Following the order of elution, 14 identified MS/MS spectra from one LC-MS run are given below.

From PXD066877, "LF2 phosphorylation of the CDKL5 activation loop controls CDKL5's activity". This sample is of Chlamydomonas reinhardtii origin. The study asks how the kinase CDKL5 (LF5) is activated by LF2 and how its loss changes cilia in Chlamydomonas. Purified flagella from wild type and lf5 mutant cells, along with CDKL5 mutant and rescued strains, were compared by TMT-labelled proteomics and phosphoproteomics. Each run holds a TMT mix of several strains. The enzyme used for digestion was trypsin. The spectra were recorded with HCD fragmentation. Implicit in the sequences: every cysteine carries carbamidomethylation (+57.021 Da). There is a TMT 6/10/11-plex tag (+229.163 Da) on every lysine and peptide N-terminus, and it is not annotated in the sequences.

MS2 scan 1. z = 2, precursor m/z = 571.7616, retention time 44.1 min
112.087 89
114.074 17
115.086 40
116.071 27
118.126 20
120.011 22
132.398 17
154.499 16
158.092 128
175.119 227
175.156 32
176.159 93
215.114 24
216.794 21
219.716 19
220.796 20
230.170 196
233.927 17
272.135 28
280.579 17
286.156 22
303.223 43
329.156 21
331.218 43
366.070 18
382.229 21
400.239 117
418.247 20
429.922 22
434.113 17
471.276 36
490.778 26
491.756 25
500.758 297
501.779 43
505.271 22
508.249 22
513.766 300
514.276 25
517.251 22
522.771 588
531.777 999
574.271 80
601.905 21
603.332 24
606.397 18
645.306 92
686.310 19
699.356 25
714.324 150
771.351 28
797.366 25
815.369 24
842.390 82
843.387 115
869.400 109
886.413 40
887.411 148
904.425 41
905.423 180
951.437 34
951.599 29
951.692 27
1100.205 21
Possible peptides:
1. TS(+79.97)AGGGGGGGR (confidence 95%)
Modified residues: phosphorylation on S2
Precursor mass error: +0.6 ppm
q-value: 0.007
Order not shown by the fragments: none
Ions assigned:
y1 175.119
y7 517.251
y8 574.271
y9 645.306
b1 331.218
y1-17 158.092
y2-17 215.114
y3-17 272.135
y4-17 329.156
y10-98 714.324
b2-98 400.239
b3-98 471.276
b7-98 699.356
a1 303.223
p-98(2+) 522.771
immonium R-17 112.087
tag ion 230.170

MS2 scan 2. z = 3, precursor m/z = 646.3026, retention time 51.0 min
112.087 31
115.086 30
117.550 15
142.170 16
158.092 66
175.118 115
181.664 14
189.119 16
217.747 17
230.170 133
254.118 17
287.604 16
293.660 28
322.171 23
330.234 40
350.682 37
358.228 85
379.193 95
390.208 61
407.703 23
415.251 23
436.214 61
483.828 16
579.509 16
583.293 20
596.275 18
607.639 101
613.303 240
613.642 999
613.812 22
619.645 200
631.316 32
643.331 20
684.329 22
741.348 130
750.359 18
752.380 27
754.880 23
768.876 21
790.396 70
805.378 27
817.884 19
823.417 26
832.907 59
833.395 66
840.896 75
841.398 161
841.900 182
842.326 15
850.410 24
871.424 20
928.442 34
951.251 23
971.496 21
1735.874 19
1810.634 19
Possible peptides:
1. QGGGGGGGGGGAARPGS(+79.97)SAGR (confidence 90%)
2. QGGGGGGGGGGAARPGSS(+79.97)AGR (confidence 5%)
Modified residues: phosphorylation on S17
Precursor mass error: -0.2 ppm
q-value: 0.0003
Order not shown by the fragments: A12-R14, P15-S17, S18-G20
Ions assigned (best match):
y1 175.118
y4 390.208
b1 358.228
b2 415.251
b6 643.331
b10 871.424
b11 928.442
b14(2+) 613.812
y1-17 158.092
y7-98 613.303
y18-98(2+) 684.329
y20-98(2+) 741.348
b18-98(2+) 768.876
b20-98(2+) 832.907
a1 330.234
p-98(3+) 613.642
immonium R-17 112.087
tag ion 230.170

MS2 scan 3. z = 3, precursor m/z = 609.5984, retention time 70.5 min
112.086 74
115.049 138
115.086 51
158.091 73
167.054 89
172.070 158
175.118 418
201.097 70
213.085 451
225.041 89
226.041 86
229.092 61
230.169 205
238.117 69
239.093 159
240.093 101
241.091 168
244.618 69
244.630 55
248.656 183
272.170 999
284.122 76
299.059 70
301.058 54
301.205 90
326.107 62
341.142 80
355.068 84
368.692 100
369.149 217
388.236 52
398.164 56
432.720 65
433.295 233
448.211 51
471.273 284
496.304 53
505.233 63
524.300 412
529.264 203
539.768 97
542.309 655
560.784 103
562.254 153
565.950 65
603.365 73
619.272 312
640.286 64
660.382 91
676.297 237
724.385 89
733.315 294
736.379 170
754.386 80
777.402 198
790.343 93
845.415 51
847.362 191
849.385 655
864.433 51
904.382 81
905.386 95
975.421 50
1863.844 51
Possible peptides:
1. AST(+79.97)APDAGGGGGGGGGSER (confidence 95%)
Modified residues: phosphorylation on T3
Precursor mass error: -3.3 ppm
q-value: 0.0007
Order not shown by the fragments: T3-A4, P5-D6, G16-E18
Ions assigned:
y1 175.118
y4 448.211
y5 505.233
y6 562.254
y7 619.272
y8 676.297
y9 733.315
y10 790.343
y11 847.362
y12 904.382
y13 975.421
b1 301.205
b2 388.236
b4 640.286
y1-17 158.091
b3-98 471.273
b4-98 542.309
b6-98 754.386
b7-18 905.386
internal GGG 172.070
internal GGGG 229.092
internal APD 284.122
internal PDAG 341.142
internal PDAGG 398.164
immonium R-17 112.086
tag ion 230.169

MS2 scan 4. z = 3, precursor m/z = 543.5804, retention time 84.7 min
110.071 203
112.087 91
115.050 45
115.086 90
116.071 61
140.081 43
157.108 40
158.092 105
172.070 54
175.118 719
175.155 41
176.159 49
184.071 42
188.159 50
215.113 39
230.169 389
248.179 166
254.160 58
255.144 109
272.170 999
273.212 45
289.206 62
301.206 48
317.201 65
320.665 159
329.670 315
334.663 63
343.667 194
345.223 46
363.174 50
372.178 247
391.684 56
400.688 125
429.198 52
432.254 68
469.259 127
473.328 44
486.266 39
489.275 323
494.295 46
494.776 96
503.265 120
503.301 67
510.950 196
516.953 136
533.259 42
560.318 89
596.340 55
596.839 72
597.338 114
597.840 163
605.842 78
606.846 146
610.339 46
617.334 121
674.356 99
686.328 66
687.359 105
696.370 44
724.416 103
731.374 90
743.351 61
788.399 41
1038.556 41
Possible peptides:
1. ASDGS(+79.97)GGGGGGAGSGLR (confidence 98%)
Modified residues: phosphorylation on S5
Precursor mass error: +2.4 ppm
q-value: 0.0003
Order not shown by the fragments: S2-D3, G4-G7, G15-L16
Ions assigned:
y1 175.118
y3 345.223
y4 432.254
y5 489.275
y6 560.318
y7 617.334
y8 674.356
y9 731.374
y10 788.399
b1 301.206
b3 503.265
y1-18 157.108
y1-17 158.092
b6-98 686.328
b7-98 743.351
a1 273.212
internal GGG 172.070
immonium R-17 112.087
tag ion 230.169

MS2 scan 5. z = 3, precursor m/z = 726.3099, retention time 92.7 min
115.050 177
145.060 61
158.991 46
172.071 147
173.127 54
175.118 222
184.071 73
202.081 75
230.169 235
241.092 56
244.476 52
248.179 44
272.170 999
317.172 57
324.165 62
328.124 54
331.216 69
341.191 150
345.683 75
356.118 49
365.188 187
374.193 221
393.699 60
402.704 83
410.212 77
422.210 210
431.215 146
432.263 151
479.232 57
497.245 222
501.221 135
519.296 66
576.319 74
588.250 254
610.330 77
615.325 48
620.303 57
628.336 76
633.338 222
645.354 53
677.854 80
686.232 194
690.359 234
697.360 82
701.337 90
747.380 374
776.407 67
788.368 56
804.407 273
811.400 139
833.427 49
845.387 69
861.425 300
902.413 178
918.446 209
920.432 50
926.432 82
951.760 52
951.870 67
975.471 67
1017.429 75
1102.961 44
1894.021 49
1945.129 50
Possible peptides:
1. TTSGGGGGGGGSDGGSLSCS(+79.97)PR (confidence 99%)
Modified residues: phosphorylation on S20
Precursor mass error: +1.1 ppm
Order not shown by the fragments: S12-L17, S18-S20
Ions assigned:
y1 175.118
y2 272.170
y5 686.232
b1 331.216
b2 432.263
b3 519.296
b4 576.319
b5 633.338
b6 690.359
b7 747.380
b8 804.407
b9 861.425
b10 918.446
b11 975.471
y3-98 341.191
y4-98 501.221
y5-98 588.250
y6-98 701.337
y7-98 788.368
y8-98 845.387
y9-98 902.413
y10-98 1017.429
b5-18 615.325
a8 776.407
a9 833.427
internal GG 115.050
internal SG 145.060
internal GGG 172.071
internal SGG-18 184.071
internal SGG 202.081
tag ion 230.169

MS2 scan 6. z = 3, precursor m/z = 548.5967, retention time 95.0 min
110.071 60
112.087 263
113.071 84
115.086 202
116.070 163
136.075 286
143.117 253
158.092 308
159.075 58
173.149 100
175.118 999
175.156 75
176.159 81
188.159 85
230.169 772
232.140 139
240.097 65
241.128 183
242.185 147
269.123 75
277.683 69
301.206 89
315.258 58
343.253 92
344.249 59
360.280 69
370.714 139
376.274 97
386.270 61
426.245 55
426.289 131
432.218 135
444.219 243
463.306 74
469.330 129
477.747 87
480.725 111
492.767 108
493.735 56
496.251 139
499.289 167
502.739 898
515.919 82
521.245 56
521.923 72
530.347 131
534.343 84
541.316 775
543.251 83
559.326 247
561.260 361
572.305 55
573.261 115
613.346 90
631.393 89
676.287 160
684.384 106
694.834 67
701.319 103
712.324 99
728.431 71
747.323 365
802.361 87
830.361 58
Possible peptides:
1. LT(+79.97)DTRADEQER at M+1 (confidence 90%)
Modified residues: phosphorylation on T2
Order not shown by the fragments: T2-D3, T4-R5, Q9-E10
Ions assigned:
y1 175.118
y3 432.218
y4 561.260
y5 676.287
y6 747.323
y8(2+) 502.739
b1 343.253
y1-17 158.092
y4-18 543.251
y8-18(2+) 493.735
b2-98 426.289
b3-98 541.316
b7-98(2+) 492.767
a1 315.258
internal DTRA 444.219
immonium R-17 112.087
tag ion 230.169

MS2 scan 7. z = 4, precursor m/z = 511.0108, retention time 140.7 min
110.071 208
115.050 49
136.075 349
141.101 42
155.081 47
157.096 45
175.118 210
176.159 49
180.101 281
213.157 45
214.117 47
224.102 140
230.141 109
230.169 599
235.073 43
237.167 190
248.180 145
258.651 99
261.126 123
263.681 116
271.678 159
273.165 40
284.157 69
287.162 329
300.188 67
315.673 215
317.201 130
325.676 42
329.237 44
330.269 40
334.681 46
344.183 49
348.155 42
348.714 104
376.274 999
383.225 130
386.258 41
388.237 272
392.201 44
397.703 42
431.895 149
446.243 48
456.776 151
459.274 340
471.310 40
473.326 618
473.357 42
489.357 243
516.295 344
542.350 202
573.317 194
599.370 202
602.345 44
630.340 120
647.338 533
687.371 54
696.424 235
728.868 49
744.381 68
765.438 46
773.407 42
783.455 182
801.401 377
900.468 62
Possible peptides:
1. SAAGGGGGGVLM(+15.99)SPGS(+79.97)PK (confidence 99%)
Modified residues: oxidation on M12 and phosphorylation on S16
Precursor mass error: +1.2 ppm
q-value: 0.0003
Order not shown by the fragments: L11-S13, P14-S16
Ions assigned:
y1 376.274
y2 473.326
y2(2+) 237.167
y5(2+) 397.703
b1 317.201
b2 388.237
b3 459.274
b4 516.295
b5 573.317
b6 630.340
b8 744.381
b9 801.401
b10 900.468
y3-98 542.350
y3-98(2+) 271.678
y4-98 599.370
y4-98(2+) 300.188
y5-98 696.424
y5-98(2+) 348.714
y6-98 783.455
a6 602.345
a9 773.407
internal GG 115.050
internal PG 155.081
internal GV 157.096
internal VL 213.157
internal GGV 214.117
internal M(+15.99)S 235.073
internal LM(+15.99) 261.126
internal LM(+15.99)S 348.155
tag ion 230.169

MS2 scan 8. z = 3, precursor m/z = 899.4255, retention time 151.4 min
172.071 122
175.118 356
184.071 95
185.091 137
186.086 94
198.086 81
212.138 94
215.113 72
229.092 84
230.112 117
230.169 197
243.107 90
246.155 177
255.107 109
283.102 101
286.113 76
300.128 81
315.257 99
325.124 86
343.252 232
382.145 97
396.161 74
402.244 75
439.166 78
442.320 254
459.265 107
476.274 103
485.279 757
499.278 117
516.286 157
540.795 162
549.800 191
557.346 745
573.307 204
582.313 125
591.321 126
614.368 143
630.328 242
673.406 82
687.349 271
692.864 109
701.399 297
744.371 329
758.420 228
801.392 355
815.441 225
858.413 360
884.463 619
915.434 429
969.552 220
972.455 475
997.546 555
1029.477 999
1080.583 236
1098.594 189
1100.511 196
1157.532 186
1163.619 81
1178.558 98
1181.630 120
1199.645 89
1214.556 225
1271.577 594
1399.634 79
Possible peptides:
1. LVDGSGGS(+79.97)LTTQGGGAGGGGGGGGGGGGVAR (confidence 99%)
Modified residues: phosphorylation on S8
Precursor mass error: +1.2 ppm
Order not shown by the fragments: S8-T11, G28-V29
Ions assigned:
y1 175.118
y2 246.155
y4 402.244
y5 459.265
y6 516.286
y7 573.307
y8 630.328
y9 687.349
y10 744.371
y11 801.392
y12 858.413
y13 915.434
y14 972.455
y15 1029.477
y16 1100.511
y17 1157.532
y18 1214.556
y19 1271.577
y20 1399.634
b1 343.252
b2 442.320
b3 557.346
b4 614.368
b5 701.399
b6 758.420
b7 815.441
b8-98 884.463
b9-98 997.546
b10-98 1098.594
b10-18 1178.558
b11-98 1199.645
a1 315.257
a5 673.406
internal GGG 172.071
internal QG 186.086
internal GGGG 229.092
internal TQ 230.112
internal QGG 243.107
internal QGGG 300.128
tag ion 230.169

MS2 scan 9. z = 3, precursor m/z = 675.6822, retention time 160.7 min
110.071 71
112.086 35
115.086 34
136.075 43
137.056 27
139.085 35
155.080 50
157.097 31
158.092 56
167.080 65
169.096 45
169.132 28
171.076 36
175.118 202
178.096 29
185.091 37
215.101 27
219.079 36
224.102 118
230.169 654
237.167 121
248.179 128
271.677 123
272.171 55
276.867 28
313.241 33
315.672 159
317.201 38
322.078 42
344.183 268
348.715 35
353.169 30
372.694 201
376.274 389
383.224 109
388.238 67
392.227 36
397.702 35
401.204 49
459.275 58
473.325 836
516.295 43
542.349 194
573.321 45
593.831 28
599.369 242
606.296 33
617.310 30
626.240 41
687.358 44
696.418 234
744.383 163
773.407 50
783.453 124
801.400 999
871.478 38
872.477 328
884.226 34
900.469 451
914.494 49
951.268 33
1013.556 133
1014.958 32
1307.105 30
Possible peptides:
1. SAAGGGGGGVLMSPGS(+79.97)PK (confidence 99%)
Modified residues: phosphorylation on S16
Precursor mass error: +3.9 ppm
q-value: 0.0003
Order not shown by the fragments: M12-S13, P14-S16
Ions assigned:
y1 376.274
y2 473.325
y2(2+) 237.167
y5(2+) 397.702
b1 317.201
b2 388.238
b3 459.275
b4 516.295
b5 573.321
b7 687.358
b8 744.383
b9 801.400
b10 900.469
b11 1013.556
y3-98 542.349
y3-98(2+) 271.677
y4-98 599.369
y5-98 696.418
y5-98(2+) 348.715
y6-98 783.453
y6-98(2+) 392.227
y7-98 914.494
a9 773.407
a10 872.477
internal PG 155.080
internal GV 157.097
internal SP-18 167.080
internal SP 185.091
internal MS 219.079
internal PGS(+79.97) 322.078
tag ion 230.169

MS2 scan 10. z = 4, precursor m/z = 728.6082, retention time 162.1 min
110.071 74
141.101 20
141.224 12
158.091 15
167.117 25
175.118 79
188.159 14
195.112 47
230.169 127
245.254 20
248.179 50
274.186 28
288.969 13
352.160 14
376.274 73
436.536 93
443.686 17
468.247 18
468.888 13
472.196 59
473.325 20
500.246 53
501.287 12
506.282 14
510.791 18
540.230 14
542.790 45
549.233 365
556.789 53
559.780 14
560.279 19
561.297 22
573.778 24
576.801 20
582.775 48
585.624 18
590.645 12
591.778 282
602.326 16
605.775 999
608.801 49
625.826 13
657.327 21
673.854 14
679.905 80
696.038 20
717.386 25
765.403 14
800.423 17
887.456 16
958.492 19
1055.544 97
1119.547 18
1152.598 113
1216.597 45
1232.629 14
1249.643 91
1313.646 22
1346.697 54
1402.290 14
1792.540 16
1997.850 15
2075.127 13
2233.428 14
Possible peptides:
1. RM(+15.99)S(+79.97)GEGPGLPPPPPPPASM(+15.99)GVASEVR (confidence 90%)
Modified residues: oxidation on M2, phosphorylation on S3 and oxidation on M19
Precursor mass error: +2.2 ppm
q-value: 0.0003
Order not shown by the fragments: R1-E5, P7-G8, P16-M19, G20-V21, A22-E24
Ions assigned:
y1 175.118
y2 274.186
y5 561.297
y7 717.386
y11 1119.547
y11(2+) 560.279
y12 1216.597
y12(2+) 608.801
y13 1313.646
y13(2+) 657.327
b5(2+) 443.686
b6(2+) 472.196
b8(2+) 549.233
b9(2+) 605.775
y1-17 158.091
y8-64 800.423
y9-64 887.456
y10-64 958.492
y11-64 1055.544
y12-64 1152.598
y12-64(2+) 576.801
y13-64 1249.643
y14-64 1346.697
b3-98 602.326
b8-98(2+) 500.246
b8-18(2+) 540.230
b9-98(2+) 556.789
internal PP-28 167.117
internal PP 195.112
tag ion 230.169

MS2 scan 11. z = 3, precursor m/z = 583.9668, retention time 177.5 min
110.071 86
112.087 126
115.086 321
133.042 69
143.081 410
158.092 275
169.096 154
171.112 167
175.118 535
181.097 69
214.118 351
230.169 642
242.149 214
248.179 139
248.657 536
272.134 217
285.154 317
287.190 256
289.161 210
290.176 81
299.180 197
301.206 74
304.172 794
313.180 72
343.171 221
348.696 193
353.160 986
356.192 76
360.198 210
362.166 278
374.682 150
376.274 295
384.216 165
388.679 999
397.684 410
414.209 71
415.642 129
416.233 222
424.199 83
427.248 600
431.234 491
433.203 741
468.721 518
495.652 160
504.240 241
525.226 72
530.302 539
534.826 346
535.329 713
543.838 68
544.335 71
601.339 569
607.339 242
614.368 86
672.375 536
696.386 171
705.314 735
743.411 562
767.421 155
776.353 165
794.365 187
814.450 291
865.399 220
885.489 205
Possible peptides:
1. AGS(+79.97)PTAAAAAAAVAAGGR (confidence 99%)
Modified residues: phosphorylation on S3
Precursor mass error: +0.7 ppm
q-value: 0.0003
Order not shown by the fragments: G2-S3, P4-A6
Ions assigned:
y1 175.118
y3 289.161
y4 360.198
y5 431.234
y6 530.302
y7 601.339
y8 672.375
y9 743.411
y10 814.450
y11 885.489
b1 301.206
b3 525.226
b6 794.365
b7 865.399
y1-17 158.092
y3-17 272.134
y4-17 343.171
y5-17 414.209
b3-98 427.248
b5-18 705.314
b6-98 696.386
b6-18 776.353
b7-98 767.421
internal AAA 214.118
internal AAV 242.149
internal AAAA 285.154
immonium R-17 112.087
tag ion 230.169

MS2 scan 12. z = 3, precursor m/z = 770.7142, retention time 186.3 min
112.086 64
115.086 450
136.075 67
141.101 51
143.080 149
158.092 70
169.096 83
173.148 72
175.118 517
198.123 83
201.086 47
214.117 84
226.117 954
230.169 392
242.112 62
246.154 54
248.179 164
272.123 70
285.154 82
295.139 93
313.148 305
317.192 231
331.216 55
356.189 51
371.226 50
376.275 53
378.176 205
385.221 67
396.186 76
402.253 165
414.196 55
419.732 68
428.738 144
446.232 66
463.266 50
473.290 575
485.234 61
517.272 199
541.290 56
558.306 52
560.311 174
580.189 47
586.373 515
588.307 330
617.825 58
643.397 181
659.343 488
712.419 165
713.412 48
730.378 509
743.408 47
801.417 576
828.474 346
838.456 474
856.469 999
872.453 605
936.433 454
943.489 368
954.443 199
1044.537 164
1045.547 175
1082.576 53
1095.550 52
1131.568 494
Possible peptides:
1. TAALGS(+79.97)GSPQSTAAAAAAAEAAR (confidence 98%)
Modified residues: phosphorylation on S6
Precursor mass error: -0.3 ppm
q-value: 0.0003
Order not shown by the fragments: S6-S8, P9-Q10
Ions assigned:
y1 175.118
y2 246.154
y3 317.192
y4 446.232
y5 517.272
y6 588.307
y7 659.343
y8 730.378
y9 801.417
y10 872.453
y11 943.489
y12 1044.537
y13 1131.568
b1 331.216
b2 402.253
b3 473.290
b4 586.373
b5 643.397
b8 954.443
y1-17 158.092
b6-98 712.419
b8-98 856.469
b8-18 936.433
internal AA-28 115.086
internal AA 143.080
internal PQ-28 198.123
internal AE 201.086
internal AAA 214.117
internal PQ 226.117
internal GSP 242.112
internal AAE 272.123
internal AAAA 285.154
internal SPQ-18 295.139
internal SPQ 313.148
internal PQST 414.196
internal PQSTA 485.234
immonium R-17 112.086
tag ion 230.169
y12 13C 1045.547

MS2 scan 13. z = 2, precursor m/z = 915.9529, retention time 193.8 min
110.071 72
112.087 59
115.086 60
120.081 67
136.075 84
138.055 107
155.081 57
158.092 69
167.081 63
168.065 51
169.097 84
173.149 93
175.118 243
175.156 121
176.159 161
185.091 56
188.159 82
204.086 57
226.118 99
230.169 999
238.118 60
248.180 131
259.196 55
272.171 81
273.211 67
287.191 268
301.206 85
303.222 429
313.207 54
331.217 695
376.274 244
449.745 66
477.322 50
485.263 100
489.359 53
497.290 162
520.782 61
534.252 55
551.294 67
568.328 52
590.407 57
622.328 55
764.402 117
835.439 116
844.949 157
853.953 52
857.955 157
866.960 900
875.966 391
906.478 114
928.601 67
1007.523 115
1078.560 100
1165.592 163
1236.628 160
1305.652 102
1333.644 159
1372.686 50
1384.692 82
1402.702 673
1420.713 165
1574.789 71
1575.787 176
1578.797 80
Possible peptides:
1. TPS(+79.97)ASATAAAAAAFASR (confidence 90%)
2. T(+79.97)PSASATAAAAAAFASR (confidence 5%)
Modified residues: phosphorylation on S3
Precursor mass error: +2.0 ppm
Order not shown by the fragments: P2-S3, A13-S16
Ions assigned (best match):
y1 175.118
y5 551.294
y6 622.328
y8 764.402
y9 835.439
y10 906.478
y11 1007.523
y12 1078.560
y13 1165.592
y14 1236.628
b1 331.217
y1-17 158.092
y15-98 1305.652
y16-98 1402.702
b3-98 497.290
b4-98 568.328
a1 303.222
p-98(2+) 866.960
immonium R-17 112.087
immonium F 120.081
tag ion 230.169

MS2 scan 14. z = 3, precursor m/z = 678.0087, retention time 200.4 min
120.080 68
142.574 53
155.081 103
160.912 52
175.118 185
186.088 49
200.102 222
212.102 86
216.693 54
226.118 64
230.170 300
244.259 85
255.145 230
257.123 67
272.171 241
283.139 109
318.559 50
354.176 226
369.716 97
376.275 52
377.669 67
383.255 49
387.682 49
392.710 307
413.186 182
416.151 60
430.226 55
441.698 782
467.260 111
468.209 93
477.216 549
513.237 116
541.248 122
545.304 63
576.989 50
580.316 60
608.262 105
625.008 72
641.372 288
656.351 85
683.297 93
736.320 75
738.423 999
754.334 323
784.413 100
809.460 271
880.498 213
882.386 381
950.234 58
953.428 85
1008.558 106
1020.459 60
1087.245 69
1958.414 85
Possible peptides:
1. AS(+79.97)ASGAAGAAGAAAPGGAALPR (confidence 95%)
Modified residues: phosphorylation on S2
Precursor mass error: -2.9 ppm
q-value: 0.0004
Order not shown by the fragments: A1-S2, A3-G5, A7-G8, G11-A12, G16-L20
Ions assigned:
y1 175.118
y2 272.171
y7 641.372
y8 738.423
y8(2+) 369.716
y9 809.460
y10 880.498
y12 1008.558
b2 468.209
b5 683.297
b6 754.334
b8 882.386
b9 953.428
y2-17 255.145
b4-18 608.262
b6-98 656.351
b6-18 736.320
b8-98 784.413
internal PG 155.081
internal GGA 186.088
internal GAA 200.102
internal PGG 212.102
internal APG 226.118
internal GAAG 257.123
internal APGG 283.139
internal PGGAA 354.176
internal PGGAAL 467.260
tag ion 230.170